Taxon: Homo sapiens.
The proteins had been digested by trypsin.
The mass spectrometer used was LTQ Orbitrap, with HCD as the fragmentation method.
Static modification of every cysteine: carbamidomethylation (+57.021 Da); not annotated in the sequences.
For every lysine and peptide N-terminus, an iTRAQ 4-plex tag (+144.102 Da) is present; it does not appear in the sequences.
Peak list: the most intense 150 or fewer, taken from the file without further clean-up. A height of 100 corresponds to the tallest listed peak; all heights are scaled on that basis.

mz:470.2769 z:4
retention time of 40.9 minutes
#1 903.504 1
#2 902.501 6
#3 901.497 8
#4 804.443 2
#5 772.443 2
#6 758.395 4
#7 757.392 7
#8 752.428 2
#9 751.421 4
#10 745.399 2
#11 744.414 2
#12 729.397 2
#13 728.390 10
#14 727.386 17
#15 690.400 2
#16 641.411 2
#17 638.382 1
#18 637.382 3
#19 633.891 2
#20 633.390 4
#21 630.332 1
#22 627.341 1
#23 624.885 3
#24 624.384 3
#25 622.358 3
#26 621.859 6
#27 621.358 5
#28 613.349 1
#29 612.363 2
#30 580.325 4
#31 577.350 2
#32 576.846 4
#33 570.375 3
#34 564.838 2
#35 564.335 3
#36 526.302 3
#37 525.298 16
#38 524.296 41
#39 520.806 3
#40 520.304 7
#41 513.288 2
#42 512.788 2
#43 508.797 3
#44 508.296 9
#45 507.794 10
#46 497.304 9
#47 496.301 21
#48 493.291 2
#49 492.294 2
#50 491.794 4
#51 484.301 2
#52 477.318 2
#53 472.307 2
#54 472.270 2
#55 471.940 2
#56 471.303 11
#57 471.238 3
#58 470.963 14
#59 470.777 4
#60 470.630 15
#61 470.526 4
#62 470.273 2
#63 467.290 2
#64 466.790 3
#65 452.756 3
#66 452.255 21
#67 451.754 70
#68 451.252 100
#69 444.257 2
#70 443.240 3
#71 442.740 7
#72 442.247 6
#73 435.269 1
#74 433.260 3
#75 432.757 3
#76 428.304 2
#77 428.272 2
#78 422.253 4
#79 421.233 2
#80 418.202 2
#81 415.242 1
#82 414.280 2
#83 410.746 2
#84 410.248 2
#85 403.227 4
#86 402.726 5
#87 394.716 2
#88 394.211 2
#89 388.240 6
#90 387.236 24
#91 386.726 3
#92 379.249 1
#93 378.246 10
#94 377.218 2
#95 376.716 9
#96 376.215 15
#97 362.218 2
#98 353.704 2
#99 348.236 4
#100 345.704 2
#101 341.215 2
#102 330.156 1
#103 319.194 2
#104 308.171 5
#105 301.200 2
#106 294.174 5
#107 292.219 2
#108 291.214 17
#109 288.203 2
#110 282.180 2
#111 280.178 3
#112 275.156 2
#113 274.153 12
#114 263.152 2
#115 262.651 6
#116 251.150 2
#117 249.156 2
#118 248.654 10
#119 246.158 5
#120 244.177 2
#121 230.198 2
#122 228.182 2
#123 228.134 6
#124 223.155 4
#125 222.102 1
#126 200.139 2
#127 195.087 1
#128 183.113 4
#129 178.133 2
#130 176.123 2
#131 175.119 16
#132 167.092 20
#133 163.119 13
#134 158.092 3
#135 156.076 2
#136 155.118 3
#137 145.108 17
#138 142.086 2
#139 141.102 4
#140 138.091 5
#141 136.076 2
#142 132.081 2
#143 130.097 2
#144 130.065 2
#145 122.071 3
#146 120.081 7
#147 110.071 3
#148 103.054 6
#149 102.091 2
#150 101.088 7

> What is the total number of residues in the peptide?
13 residues long.

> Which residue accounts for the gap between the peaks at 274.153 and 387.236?
The difference is 113.083, which corresponds to leucine or isoleucine (L/I), residue mass 113.084.

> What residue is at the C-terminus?
Arginine [R].

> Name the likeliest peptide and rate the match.
ELHINLIPNKQDR
Posterior probability: 99%

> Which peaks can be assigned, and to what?
imm(H) (110.071), tag ion (145.108), y1-NH3+ (158.092), y1+ (175.119), y1+ M+1 (176.123), IN-CO internal (200.139), LH-CO internal (223.155), IN internal (228.134), a1+ (246.158), LH internal (251.150), b3++ (262.651), b3++ M+1 (263.152), b1+ (274.153), b1+ M+1 (275.156), b4++ (319.194), INL internal (341.215), y4++ (345.704), b5++ (376.215), b5++ M+1 (376.716), b5++ M+2 (377.218), b2+ (387.236), b2+ M+1 (388.240), y5-NH3++ (394.211), y5-NH3++ M+1 (394.716), y5++ (402.726), y5++ M+1 (403.227), y3+ (418.202), b6++ (432.757), b6++ M+1 (433.260), y6-H2O++ (442.247), y6-NH3++ (442.740), y6-NH3++ M+1 (443.240), y6++ (451.252), y6++ M+1 (451.754), y6++ M+2 (452.255), y6++ M+3 (452.756), precursor++++ (470.273), PNK internal (484.301), a3+ (496.301), a3+ M+1 (497.304), y7++ (507.794), y7++ M+1 (508.296), y7++ M+2 (508.797), b3+ (524.296), b3+ M+1 (525.298), b3+ M+2 (526.302), y8++ (564.335), y8++ M+1 (564.838), PNKQ internal (612.363), y9++ (621.358), y9++ M+1 (621.859), y9++ M+2 (622.358), NKQD internal (630.332), b4+ (637.382), b4+ M+1 (638.382), y4+ (690.400), PNKQD internal (727.386), PNKQD internal M+1 (728.390), PNKQD internal M+2 (729.397), b5+ (751.421), b5+ M+1 (752.428), y5+ (804.443), y6+ (901.497), y6+ M+1 (902.501), y6+ M+2 (903.504)